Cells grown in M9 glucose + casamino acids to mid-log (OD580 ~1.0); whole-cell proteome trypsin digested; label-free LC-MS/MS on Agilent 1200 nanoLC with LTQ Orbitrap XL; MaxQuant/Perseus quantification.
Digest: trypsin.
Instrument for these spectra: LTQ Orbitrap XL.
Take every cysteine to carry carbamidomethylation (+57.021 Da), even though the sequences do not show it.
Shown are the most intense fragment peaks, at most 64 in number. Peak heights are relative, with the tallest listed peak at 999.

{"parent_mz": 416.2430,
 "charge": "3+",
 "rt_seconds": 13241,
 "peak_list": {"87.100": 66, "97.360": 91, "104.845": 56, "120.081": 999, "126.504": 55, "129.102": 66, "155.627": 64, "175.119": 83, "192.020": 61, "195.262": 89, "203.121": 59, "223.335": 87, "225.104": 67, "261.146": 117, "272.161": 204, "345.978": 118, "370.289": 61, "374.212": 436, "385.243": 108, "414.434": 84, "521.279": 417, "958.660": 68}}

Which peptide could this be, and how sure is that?
TGLILDIFAQR
Reliability: 0.99

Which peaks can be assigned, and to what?
  175.12 y1
  374.21 y3
  521.28 y4
  261.15 y4^2+
  272.16 b3
  385.24 b4
  120.08 F immonium

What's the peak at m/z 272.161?
The signal at m/z 272.161 is annotated b3: the first 3 residues (TGL), charge 1+.

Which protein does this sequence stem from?
GTPase HflX (hflX, Q88DD4), residues 105 to 115.